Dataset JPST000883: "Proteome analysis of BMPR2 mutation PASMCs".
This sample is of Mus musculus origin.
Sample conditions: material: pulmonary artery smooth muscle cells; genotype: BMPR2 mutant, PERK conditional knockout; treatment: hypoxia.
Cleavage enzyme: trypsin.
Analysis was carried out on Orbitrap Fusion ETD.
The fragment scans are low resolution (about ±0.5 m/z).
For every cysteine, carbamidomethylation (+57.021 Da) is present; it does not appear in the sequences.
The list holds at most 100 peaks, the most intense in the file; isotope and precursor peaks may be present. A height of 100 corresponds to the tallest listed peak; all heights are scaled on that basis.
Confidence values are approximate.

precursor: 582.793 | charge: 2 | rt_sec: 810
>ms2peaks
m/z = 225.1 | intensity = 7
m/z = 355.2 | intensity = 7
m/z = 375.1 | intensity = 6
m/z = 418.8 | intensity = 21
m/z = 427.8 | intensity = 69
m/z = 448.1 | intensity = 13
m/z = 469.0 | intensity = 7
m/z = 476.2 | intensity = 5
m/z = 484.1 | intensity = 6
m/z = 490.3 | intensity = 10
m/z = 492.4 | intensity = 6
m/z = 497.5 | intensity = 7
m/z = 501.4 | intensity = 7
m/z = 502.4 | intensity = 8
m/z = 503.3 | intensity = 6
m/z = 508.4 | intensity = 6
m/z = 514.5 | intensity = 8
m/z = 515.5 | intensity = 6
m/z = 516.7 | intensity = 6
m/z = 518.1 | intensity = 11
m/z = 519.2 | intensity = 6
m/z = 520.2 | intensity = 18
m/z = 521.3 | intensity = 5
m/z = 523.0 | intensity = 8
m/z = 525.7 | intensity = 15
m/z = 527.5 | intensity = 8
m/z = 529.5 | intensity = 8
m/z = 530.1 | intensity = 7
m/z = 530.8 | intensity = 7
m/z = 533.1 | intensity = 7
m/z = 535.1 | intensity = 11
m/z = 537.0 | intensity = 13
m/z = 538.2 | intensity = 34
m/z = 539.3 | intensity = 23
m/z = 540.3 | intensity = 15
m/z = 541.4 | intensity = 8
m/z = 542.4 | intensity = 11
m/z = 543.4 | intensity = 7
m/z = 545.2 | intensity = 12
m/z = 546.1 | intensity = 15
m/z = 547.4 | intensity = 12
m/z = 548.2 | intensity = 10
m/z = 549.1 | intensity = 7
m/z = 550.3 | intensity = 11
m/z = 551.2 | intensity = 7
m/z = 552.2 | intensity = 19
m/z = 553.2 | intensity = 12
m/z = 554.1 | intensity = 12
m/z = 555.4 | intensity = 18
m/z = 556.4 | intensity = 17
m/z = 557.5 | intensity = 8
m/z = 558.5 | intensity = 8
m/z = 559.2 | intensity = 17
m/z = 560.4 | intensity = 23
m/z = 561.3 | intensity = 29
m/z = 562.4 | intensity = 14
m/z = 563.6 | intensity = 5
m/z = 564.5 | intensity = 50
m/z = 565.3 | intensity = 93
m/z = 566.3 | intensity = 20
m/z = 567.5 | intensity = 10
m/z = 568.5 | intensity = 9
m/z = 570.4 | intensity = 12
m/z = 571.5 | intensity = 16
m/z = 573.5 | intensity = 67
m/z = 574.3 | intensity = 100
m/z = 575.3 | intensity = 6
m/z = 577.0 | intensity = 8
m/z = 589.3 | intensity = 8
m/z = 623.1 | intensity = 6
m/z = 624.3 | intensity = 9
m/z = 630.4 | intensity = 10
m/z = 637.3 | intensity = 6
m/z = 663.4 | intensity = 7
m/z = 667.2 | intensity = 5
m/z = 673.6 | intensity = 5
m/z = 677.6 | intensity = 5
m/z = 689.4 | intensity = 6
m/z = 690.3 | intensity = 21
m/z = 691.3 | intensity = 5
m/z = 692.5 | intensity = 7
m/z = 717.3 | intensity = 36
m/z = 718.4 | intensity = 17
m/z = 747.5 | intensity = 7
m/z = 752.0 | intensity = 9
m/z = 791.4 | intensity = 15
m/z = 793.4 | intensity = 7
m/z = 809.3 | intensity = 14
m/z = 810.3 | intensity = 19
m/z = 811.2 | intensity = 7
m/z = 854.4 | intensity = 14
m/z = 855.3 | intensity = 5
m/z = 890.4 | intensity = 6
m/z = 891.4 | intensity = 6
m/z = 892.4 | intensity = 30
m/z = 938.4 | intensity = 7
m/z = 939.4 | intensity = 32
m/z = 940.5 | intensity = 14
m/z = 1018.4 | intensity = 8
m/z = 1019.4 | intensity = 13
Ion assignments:
  427.8 y7++
  448.1 b3
  502.4 y4
  535.1 b4
  573.5 p-H2O++
  630.4 y5
  663.4 b5
  717.3 y6
  718.4 y6 iso1
  854.4 y7
  855.3 y7 iso1
  890.4 b7
  1018.4 b8
Best match: YFHSQNLQK 0.99
Chemical formula: C53H77N15O15 | Monoisotopic mass: 1163.5724 Da | Intensity explained: 19% | Bond coverage: 6 of 8 | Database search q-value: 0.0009 | Precursor neutral mass: 1163.571 Da